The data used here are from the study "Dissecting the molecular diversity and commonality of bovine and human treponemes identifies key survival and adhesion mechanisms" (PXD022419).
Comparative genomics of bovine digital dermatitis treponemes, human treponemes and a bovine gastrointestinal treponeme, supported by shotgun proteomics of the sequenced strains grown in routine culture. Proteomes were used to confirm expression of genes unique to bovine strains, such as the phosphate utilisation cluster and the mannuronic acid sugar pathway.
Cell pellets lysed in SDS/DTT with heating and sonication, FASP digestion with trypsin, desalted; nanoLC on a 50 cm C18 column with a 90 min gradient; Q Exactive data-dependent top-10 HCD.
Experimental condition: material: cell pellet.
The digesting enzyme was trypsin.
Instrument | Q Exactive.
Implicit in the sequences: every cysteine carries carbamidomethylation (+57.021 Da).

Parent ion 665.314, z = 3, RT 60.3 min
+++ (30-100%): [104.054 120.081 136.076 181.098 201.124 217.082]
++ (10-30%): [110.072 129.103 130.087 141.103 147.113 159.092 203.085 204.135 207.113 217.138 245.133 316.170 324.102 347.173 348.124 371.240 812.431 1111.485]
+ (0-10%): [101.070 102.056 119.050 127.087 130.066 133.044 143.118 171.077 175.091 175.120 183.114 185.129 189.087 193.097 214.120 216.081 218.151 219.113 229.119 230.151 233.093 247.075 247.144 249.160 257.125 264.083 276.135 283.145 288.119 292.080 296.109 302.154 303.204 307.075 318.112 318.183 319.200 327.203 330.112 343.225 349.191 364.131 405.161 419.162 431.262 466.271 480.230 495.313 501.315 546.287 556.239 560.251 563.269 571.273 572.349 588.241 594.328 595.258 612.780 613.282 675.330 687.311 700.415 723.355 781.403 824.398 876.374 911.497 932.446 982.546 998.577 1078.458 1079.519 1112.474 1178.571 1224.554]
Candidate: DLGYETHVFAWEDGAVGK
Confidence: very high
Mods: none; Matched intensity: 35%; From protein: ATP-grasp domain-containing protein (HMPREF9195_00278, A0AA87NN07); Position in protein: 23-40; Measured neutral mass: 1992.920 Da
Fragment matches: 102.06 imm. E, 110.07 imm. H, 120.08 imm. F, 129.10 y(1)-H2O, 130.09 y(1)-NH3, 136.08 imm. Y, 147.11 y(1), 159.09 imm. W, 201.12 a(2), 204.14 y(2), 229.12 b(2), 303.20 y(3), 318.18 internal VFA, 431.26 y(5), 546.29 y(6), 675.33 y(7), 932.45 y(9), 1079.52 y(10)
Probable co-eluting peptide: YCMIAMLGDDTKDMMAK [z=3] - 218.15 y(2), 324.10 b(2), 349.19 y(3), 480.23 y(4), 595.26 y(5), 723.36 y(6), 824.40 y(7), 1224.55 y(11)